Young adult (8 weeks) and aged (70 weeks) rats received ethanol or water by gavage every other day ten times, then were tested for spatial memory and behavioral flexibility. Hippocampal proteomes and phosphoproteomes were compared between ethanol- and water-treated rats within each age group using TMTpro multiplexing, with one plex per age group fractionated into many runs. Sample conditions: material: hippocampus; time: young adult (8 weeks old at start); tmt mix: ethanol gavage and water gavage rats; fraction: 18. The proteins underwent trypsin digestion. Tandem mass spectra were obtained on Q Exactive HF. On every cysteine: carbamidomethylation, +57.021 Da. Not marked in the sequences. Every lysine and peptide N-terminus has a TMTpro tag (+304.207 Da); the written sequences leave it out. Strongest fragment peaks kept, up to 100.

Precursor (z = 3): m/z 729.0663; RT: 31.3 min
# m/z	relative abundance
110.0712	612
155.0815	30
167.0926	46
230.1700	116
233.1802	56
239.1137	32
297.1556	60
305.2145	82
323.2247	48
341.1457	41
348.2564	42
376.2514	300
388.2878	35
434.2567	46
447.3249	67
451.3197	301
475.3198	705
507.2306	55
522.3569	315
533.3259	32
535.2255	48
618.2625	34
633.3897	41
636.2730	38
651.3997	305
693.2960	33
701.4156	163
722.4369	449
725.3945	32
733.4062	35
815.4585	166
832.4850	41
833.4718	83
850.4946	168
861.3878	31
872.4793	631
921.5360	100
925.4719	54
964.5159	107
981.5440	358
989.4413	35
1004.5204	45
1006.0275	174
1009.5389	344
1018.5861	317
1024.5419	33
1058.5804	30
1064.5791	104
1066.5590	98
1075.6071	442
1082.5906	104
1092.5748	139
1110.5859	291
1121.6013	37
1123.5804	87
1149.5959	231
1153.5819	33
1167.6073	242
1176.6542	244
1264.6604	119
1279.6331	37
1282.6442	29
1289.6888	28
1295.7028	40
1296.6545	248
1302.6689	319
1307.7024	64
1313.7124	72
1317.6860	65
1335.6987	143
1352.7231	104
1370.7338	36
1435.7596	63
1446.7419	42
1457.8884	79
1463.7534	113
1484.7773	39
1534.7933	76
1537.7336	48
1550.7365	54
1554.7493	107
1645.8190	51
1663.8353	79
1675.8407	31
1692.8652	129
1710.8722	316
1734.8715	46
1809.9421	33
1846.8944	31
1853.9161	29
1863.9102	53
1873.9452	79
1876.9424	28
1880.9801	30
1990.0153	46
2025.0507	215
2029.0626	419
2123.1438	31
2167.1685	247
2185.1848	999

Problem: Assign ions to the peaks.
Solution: 451.3197 is y(1)+, 522.3569 is y(2)+, 651.3997 is y(3)+, 722.4369 is y(4)+, 850.4946 is y(5)+, 921.5360 is y(6)+, 1018.5861 is y(7)+, 1075.6071 is y(8)+, 1176.6542 is y(9)+, 1313.7124 is y(10)+, 1370.7338 is y(11)+, 1484.7773 is y(12)+, 1710.8722 is y(14)+, 1809.9421 is y(15)+, 376.2514 is b(1)+, 475.3198 is b(2)+, 701.4156 is b(4)+, 815.4585 is b(5)+, 872.4793 is b(6)+, 1009.5389 is b(7)+, 1110.5859 is b(8)+, 1167.6073 is b(9)+, 1264.6604 is b(10)+, 1335.6987 is b(11)+, 1463.7534 is b(12)+, 1534.7933 is b(13)+, 1663.8353 is b(14)+, 1734.8715 is b(15)+, 633.3897 is y(3)-H2O+, 832.4850 is y(5)-H2O+, 833.4718 is y(5)-NH3+, 1058.5804 is y(8)-NH3+, 1295.7028 is y(10)-H2O+, 1352.7231 is y(11)-H2O+, 1692.8652 is y(14)-H2O+, 1092.5748 is b(8)-H2O+, 1149.5959 is b(9)-H2O+, 1317.6860 is b(11)-H2O+, 1446.7419 is b(12)-NH3+, 1645.8190 is b(14)-H2O+, 348.2564 is a(1)+, 447.3249 is a(2)+, 981.5440 is a(7)+, 1082.5906 is a(8)+, 1307.7024 is a(11)+, 1435.7596 is a(12)+, 2185.1848 is precursor+, 155.0815 is internal-GP, 239.1137 is internal-HT, 297.1556 is internal-PAQ, 341.1457 is internal-PEN, 535.2255 is internal-PENGH, 636.2730 is internal-PENGHT, 110.0712 is H immonium, 305.2145 is intact tag

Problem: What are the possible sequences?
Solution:
#1 AVPENGHTGPAQAEAK (99%)

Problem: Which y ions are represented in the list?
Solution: y1, y2, y3, y4, y5, y6, y7, y8, y9, y10, y11, y12, y14 and y15.

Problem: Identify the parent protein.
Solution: Potassium channel tetramerization domain containing 3 (Kctd3, D3ZNX0), residues 684 to 699.